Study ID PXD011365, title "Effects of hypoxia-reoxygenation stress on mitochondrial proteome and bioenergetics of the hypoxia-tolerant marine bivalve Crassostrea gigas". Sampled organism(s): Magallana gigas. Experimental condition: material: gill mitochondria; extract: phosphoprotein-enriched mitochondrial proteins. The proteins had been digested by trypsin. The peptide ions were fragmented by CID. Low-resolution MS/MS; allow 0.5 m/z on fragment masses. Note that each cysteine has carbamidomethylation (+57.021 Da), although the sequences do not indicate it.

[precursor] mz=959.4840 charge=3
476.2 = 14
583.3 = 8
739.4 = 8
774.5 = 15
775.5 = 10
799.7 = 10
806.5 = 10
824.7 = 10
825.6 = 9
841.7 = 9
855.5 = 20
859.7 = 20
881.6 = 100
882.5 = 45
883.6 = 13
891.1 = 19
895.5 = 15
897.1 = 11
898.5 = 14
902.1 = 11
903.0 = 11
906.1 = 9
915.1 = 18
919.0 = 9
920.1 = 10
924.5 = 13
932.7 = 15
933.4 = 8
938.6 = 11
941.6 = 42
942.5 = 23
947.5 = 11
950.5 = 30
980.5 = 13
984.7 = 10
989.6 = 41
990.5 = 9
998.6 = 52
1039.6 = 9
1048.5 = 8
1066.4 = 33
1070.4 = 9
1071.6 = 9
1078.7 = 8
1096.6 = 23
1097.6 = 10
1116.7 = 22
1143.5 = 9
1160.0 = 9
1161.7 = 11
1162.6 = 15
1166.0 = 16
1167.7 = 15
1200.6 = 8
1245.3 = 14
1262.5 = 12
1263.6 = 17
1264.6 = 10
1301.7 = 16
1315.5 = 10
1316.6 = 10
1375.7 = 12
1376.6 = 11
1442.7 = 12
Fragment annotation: y8 881.6, y10 1039.6, y11 1096.6, y12 1167.7, b16++ 855.5, b17++ 891.1, b20++ 998.6, y11-H2O 1078.7, b12-H2O 1263.6, b20-H2O++ 989.6, b24-NH3++ 1200.6, y8 13C 882.5, y11 13C 1097.6, b12-H2O 13C 1264.6
Top candidate: IMGDLPESDHGETLDVAGSAPPIISQVK [0.60]